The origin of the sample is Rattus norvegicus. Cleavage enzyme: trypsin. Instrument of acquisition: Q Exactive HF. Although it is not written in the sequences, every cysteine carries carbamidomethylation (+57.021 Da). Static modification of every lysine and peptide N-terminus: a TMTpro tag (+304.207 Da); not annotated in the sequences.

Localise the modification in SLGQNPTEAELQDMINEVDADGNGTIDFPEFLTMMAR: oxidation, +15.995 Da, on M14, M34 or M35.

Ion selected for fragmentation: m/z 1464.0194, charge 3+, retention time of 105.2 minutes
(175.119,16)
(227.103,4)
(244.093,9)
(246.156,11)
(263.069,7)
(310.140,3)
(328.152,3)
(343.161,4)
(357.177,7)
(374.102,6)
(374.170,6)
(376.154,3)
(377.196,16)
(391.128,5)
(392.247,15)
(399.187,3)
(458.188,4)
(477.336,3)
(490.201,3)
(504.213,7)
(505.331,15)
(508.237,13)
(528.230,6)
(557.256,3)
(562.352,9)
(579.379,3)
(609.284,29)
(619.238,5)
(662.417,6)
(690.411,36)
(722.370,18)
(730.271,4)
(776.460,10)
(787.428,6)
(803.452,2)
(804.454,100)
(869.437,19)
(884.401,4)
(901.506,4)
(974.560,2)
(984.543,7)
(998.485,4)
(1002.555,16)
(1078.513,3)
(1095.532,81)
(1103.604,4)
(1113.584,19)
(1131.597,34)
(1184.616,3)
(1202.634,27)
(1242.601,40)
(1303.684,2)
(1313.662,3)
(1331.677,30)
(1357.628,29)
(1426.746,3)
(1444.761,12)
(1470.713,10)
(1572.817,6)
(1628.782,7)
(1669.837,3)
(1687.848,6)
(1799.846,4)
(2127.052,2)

The modified residue is M14: SLGQNPTEAELQDM[+15.9949]INEVDADGNGTIDFPEFLTMMAR. Fits M14, not M34: y(5) at 609.284, y(9) at 1095.532 and y(10) at 1242.601. On the basis of y(5) at 609.284, y(9) at 1095.532 and y(10) at 1242.601, the site that fits is M14, not M35.

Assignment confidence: very strong, 99%
Peaks accounted for: 175.119 = y(1), 227.103 = int(PE), 244.093 = int(QD), 246.156 = y(2), 263.069 = int(DM[+15.9949]), 310.140 = int(PTE-H2O), 328.152 = int(PTE), 343.161 = int(NEV), 357.177 = int(LQD), 374.170 = int(FPE), 376.154 = int(DM[+15.9949]I), 377.196 = y(3), 391.128 = int(QDM[+15.9949]), 392.247 = b(1), 399.187 = int(PTEA), 458.188 = int(NEVD), 477.336 = a(2), 490.201 = int(DM[+15.9949]IN), 504.213 = int(LQDM[+15.9949]), 505.331 = b(2), 508.237 = y(4), 528.230 = int(PTEAE), 562.352 = b(3), 609.284 = y(5), 662.417 = a(4), 690.411 = b(4), 722.370 = y(6), 776.460 = a(5), 787.428 = b(5)-NH3, 804.454 = b(5), 869.437 = y(7), 901.506 = b(6), 974.560 = a(7), 984.543 = b(7)-H2O, 998.485 = y(8), 1002.555 = b(7), 1078.513 = y(9)-NH3, 1095.532 = y(9), 1103.604 = a(8), 1113.584 = b(8)-H2O, 1131.597 = b(8), 1184.616 = b(9)-H2O, 1202.634 = b(9), 1242.601 = y(10), 1303.684 = a(10), 1313.662 = b(10)-H2O, 1331.677 = b(10), 1357.628 = y(11), 1426.746 = b(11)-H2O, 1444.761 = b(11), 1470.713 = y(12), 1572.817 = b(12), 1628.782 = y(14), 1669.837 = b(13)-H2O, 1687.848 = b(13), 1799.846 = y(16), 2127.052 = b(17)-CH4SO